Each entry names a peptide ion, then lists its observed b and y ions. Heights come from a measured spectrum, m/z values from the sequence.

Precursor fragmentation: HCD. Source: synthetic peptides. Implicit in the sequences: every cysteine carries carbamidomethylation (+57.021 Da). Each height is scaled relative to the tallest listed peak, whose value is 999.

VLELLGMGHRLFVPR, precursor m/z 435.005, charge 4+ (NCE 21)
213.16	310	b2
327.86	13	y8^3
342.20	81	b3
371.54	13	y9^3
390.55	95	y10^3
394.25	13	y6^2
428.24	162	y11^3
455.29	54	b4
462.78	67	y7^2
465.94	175	y12^3
491.29	364	y8^2
508.95	837	y13^3
546.65	729	y14^3
556.81	135	y9^2
585.32	999	y10^2
625.39	13	b6
641.86	823	y11^2
698.41	432	y12^2
762.93	108	y13^2

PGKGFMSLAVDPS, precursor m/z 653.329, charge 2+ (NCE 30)
203.10	999	y2
283.18	60	b3
318.13	230	y3
409.72	20	b8^2
445.23	30	b9^2
487.27	40	b5
552.28	120	b11^2
618.31	70	b6
705.34	40	b7
818.42	80	b8
889.46	120	b9
988.53	140	b10
1103.56	320	b11

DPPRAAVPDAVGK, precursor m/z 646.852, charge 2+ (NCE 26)
204.13	40	y2
374.24	20	y4
586.32	10	y6
589.34	999	y12^2

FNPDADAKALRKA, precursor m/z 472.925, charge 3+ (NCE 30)
218.15	10	y2
262.12	150	b2
374.25	20	y3
379.26	90	y7^2
436.77	20	y8^2
472.29	450	y9^2
487.34	30	y4
529.80	90	y10^2
558.37	90	y5
578.33	999	y11^2
635.35	60	y12^2
686.47	30	y6
757.50	40	y7
872.53	20	y8
943.57	20	y9
1058.60	10	y10

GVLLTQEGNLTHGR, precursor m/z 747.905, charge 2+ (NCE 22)
157.10	52	b2
175.12	104	y1
232.14	402	y2
270.18	700	b3
369.20	337	y3
383.27	246	b4
470.25	350	y4
484.31	246	b5
506.25	52	y9^2
556.78	480	y10^2
583.33	130	y5
612.37	91	b6
613.32	791	y11^2
660.85	65	b13^2
669.86	999	y12^2
697.37	130	y6
741.41	221	b7
754.40	739	y7
883.44	584	y8
912.48	52	b9
1011.50	610	y9
1025.56	182	b10
1112.54	960	y10
1126.61	65	b11
1225.63	208	y11
1263.67	221	b12
1320.69	65	b13
1338.71	52	y12

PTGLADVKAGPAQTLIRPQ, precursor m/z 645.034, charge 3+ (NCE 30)
147.08	124	y1
199.11	505	b2
244.13	165	y2
256.13	330	b3
257.16	21	y4^2
313.70	10	y5^2
369.21	237	b4
400.23	216	y3
427.24	21	b9^2
428.26	62	y7^2
440.25	113	b5
455.75	31	b10^2
504.28	21	b11^2
512.30	93	y9^2
513.31	319	y4
539.80	10	b12^2
540.81	21	y10^2
555.28	185	b6
576.33	31	y11^2
603.83	41	b13^2
626.40	247	y5
640.38	350	y12^2
654.35	144	b7
689.91	515	y13^2
710.89	21	b15^2
727.45	443	y6
747.43	330	y14^2
782.44	41	b8
782.94	639	y15^2
839.49	124	y16^2
845.49	31	b17^2
853.48	31	b9
855.50	175	y7
868.00	999	y17^2
894.01	21	b18^2
910.50	103	b10
918.52	669	y18^2
926.54	82	y8
1023.59	227	y9
1078.59	10	b12
1080.62	391	y10
1151.65	319	y11
1279.75	93	y12

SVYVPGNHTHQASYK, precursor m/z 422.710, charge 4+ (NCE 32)
147.11	190	y1
187.11	230	b2
310.18	150	y2
350.17	40	b3
367.19	40	y6^2
397.21	140	y3
413.87	460	y11^3
417.71	30	y7^2
468.25	140	y4
486.24	70	y8^2
543.26	80	y9^2
571.77	230	y10^2
596.30	120	y5
620.30	999	y11^2
733.36	150	y6
834.41	160	y7
971.47	60	y8
1142.53	30	y10

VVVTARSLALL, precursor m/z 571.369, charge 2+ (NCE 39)
132.10	150	y1
199.14	609	b2
245.19	160	y2
298.21	40	b3
626.40	40	b6
672.44	60	y6
713.43	110	b7
743.48	140	y7
826.51	130	b8
844.53	559	y8
897.55	330	b9
943.59	999	y9
1010.64	50	b10
1042.66	90	y10

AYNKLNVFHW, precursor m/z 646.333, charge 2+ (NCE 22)
205.10	270	y1
235.11	120	b2
342.16	280	y2
349.15	110	b3
402.22	40	b7^2
477.25	120	b4
489.22	200	y3
529.28	250	y8^2
544.29	999	b9^2
588.29	80	y4
590.33	150	b5
610.81	180	y9^2
702.34	300	y5
704.37	90	b6
803.44	170	b7
815.42	480	y6
943.51	130	y7
950.51	280	b8
1057.56	250	y8
1087.57	120	b9

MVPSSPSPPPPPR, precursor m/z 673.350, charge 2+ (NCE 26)
231.12	60	b2
330.70	90	y6^2
369.22	20	y3
422.74	70	y8^2
466.25	70	y9^2
502.23	20	b5
558.30	999	y11^2
563.33	80	y5
607.83	20	y12^2
660.38	120	y6
747.41	20	y7
844.47	230	y8
931.50	50	y9
1018.53	30	y10
1115.58	160	y11

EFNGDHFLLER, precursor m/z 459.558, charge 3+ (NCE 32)
175.12	468	y1
209.13	25	y3^2
277.12	76	b2
304.16	354	y2
407.73	670	y6^2
417.25	759	y3
465.25	126	y7^2
493.76	480	y8^2
530.33	797	y4
550.78	557	y9^2
624.31	63	y10^2
677.40	999	y5
814.46	126	y6
986.51	38	y8

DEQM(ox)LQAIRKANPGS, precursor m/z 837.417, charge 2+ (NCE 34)
106.05	20	y1
245.08	240	b2
260.12	999	y3
373.14	500	b3
374.17	90	y4
520.17	310	b4
521.29	30	y10^2
573.30	60	y6
577.84	30	y11^2
633.25	90	b5
650.84	50	b11^2
651.35	40	y12^2
707.86	160	b12^2
715.38	50	y13^2
729.40	260	y7
761.31	20	b6
779.90	30	y14^2
784.90	40	b14^2
832.35	60	b7
842.48	160	y8
913.52	370	y9
1041.58	350	y10
1101.54	40	b9
1154.66	270	y11
1229.63	20	b10
1300.67	30	b11
1301.70	30	y12
1414.71	80	b12

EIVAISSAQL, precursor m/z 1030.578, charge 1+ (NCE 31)
243.13	340	b2
260.16	100	y2
331.20	30	y3
342.20	470	b3
413.24	999	b4
505.26	40	y5
526.32	260	b5
613.36	70	b6
618.35	20	y6
771.42	40	b8